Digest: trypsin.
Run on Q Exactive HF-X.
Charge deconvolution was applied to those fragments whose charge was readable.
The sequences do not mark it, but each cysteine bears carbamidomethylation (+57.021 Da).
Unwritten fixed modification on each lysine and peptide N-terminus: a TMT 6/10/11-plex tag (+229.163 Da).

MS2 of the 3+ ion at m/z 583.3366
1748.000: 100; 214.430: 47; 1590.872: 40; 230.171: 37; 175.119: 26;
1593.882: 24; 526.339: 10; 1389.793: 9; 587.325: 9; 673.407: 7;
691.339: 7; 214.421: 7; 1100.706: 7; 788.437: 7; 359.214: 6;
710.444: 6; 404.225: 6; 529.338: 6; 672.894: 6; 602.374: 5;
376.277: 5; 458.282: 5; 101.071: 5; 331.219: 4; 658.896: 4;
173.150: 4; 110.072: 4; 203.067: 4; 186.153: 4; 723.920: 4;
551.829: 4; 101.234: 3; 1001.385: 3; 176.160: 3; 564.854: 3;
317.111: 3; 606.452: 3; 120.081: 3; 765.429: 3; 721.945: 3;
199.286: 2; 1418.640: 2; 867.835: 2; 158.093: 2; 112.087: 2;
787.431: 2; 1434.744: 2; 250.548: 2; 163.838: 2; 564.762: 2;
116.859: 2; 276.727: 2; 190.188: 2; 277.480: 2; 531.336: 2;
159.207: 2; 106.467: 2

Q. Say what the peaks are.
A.
101.071,imm Q
112.087,imm R-NH3
158.093,y1-NH3
175.119,y1
230.171,cleaved tag
331.219,a1
359.214,b1
404.225,y3
458.282,b2
529.338,b5 2+
564.854,b6 2+
587.325,b3
672.894,b8 2+
691.339,y6
1389.793,y10
1748.000,precursor

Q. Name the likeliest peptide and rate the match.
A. {"EVELKASETQR": "99%"}

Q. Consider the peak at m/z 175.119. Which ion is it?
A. m/z 175.119 is y1: the last residue (R), charge 1+.